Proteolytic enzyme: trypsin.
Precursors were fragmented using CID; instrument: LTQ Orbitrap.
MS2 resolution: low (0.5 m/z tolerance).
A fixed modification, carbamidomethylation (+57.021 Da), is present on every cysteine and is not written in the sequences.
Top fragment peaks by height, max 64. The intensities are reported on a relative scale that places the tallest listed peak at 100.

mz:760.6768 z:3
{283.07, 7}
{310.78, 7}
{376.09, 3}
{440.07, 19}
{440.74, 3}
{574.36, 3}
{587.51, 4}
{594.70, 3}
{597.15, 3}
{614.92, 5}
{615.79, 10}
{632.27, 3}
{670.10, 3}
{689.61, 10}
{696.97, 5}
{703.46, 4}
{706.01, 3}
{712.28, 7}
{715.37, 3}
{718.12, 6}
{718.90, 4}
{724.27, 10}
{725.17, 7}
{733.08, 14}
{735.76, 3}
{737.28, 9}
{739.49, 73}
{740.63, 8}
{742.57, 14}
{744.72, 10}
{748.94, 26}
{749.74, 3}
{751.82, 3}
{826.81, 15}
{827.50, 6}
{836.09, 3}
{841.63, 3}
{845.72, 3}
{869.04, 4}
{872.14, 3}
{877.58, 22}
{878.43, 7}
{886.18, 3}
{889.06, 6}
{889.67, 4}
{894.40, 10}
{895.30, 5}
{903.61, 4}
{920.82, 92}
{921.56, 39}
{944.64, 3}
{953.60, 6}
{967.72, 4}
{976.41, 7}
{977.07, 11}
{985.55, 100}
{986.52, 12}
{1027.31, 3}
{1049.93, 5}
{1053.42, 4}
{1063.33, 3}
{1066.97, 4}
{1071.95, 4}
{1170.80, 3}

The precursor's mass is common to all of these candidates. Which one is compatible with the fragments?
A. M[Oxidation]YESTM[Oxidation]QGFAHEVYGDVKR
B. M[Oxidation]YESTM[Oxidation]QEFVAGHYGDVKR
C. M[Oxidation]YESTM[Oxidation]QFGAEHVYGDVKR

Choice C, M[Oxidation]YESTM[Oxidation]QFGAEHVYGDVKR.

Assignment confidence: confident, 99%
Peaks accounted for:
* 985.55 = y(17)++
* 920.82 = y(16)++
* 877.58 = y(15)++
* 440.07 = b(3)
* 826.81 = y(14)++
* 615.79 = y(11)++
* 744.72 = y(13)-H2O++ or y(13)-NH3++
* 689.61 = y(12)++
* 737.28 = y(6)
* 283.07 = a(2)
* 1066.97 = y(18)++
* 1053.42 = b(18)++
* 574.36 = y(5)
* 886.18 = b(7)-NH3